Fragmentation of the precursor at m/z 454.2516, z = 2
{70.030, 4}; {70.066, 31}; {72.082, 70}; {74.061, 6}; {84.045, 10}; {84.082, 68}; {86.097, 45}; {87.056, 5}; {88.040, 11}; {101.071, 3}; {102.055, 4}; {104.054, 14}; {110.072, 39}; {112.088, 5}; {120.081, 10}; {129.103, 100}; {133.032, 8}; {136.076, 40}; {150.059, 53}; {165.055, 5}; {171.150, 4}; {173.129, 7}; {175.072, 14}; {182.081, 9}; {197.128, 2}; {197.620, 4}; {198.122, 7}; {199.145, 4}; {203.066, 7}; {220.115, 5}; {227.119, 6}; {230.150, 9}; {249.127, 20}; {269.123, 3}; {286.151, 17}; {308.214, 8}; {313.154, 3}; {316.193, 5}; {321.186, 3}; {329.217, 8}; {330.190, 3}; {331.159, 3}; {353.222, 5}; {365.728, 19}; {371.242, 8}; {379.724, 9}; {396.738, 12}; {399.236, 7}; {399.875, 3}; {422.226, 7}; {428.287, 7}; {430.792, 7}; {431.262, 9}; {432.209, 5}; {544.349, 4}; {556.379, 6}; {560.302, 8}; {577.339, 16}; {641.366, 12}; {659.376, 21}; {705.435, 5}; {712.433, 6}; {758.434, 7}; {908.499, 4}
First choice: DSKTKVVM
Chance of being right: 0.99
Modifications: none | Calculated monoisotopic mass: 906.4845 Da | Intensity explained: 45% | Backbone bonds with an ion: 7 of 7 | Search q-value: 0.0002 | From protein: Allergin-1 (MILR1, Q7Z6M3) | Position in protein: 40-47 | Protein's organism: Homo sapiens | Precursor neutral mass: 906.489 Da | Order taken from the database: none
What each peak is: y1 150.059 | y2 249.127 | y5 577.339 | y6 705.435 | y6²⁺ 353.222 | y7²⁺ 396.738 | b2 203.066 | b3 331.159 | b4 432.209 | b5 560.302 | b6 659.376 | b6²⁺ 330.190 | b7 758.434 | b7²⁺ 379.724 | b3-H2O 313.154 | b6-H2O 641.366 | b6-H2O²⁺ 321.186 | a1 88.040 | a2 175.072 | int TKV 329.217 | int TKVV 428.287 | imm V 72.082 | imm T 74.061 | imm K-NH3 84.082 | imm M 104.054

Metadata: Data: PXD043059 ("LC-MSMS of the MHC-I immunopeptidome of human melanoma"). Sample species: Homo sapiens. No protease was used to prepare these peptides. MS instrument: orbitrap.